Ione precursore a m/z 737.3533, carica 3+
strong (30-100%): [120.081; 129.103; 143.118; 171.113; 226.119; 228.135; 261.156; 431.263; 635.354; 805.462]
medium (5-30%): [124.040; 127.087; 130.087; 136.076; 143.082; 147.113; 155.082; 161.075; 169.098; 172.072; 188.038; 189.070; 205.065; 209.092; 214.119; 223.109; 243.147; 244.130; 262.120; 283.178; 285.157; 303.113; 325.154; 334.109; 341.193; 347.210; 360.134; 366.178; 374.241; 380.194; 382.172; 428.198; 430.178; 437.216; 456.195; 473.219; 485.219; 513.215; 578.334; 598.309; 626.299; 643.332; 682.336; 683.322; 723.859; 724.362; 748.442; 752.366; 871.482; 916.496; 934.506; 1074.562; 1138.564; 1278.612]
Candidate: GIGMGNIGPAGM(+15.99)GM(+15.99)EGIGFGINK - 0.99
Chemical formula: C93H152N26O30S3
Mass error: +2.3 ppm
Cleavages seen: 13 of 22
Protein's organism: Homo sapiens
Measured neutral mass: 2209.038 Da
Fragment assignments: y1 (147.11); y2 (261.16); y3 (374.24); y4 (431.26); y5 (578.33); y6 (635.35); y7 (748.44); y8 (805.46); y9 (934.51); y11 (1138.56); b2 (171.11); b3 (228.14); b7 (643.33); y1-H2O (129.10); y1-NH3 (130.09); y2-H2O (243.15); y2-NH3 (244.13); y9-H2O (916.50); y11-CH4SO (1074.56); y13-CH4SO (1278.61); b6-NH3 (513.22); b7-NH3 (626.30); b8-H2O (682.34); b8-NH3 (683.32); a2 (143.12); int(GP-CO) (127.09); int(GP) (155.08); int(GM-CO) (161.08); int(PA) (169.10); int(GN) (172.07); int(GM) (189.07); int(GM(+15.99)) (205.07); int(GPA) (226.12); int(GFG) (262.12); int(GNI) (285.16); int(MGN) (303.11); int(GM(+15.99)E) (334.11); int(GMGN) (360.13); int(PAGM(+15.99)G) (430.18); F immonium (120.08)

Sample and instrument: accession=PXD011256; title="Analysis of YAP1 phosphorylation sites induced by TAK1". Sample source (organism): Homo sapiens. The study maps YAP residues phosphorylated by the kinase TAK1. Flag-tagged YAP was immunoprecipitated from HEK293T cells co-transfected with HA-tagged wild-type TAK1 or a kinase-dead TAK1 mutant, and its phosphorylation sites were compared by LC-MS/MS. Sample details: strain: HEK293T; material: cells; genotype: Flag-YAP with HA-TAK1 overexpression; extract: anti-Flag immunoprecipitate (YAP). Enzyme used for proteolysis: trypsin. Run on LTQ Orbitrap Elite, fragmented with HCD.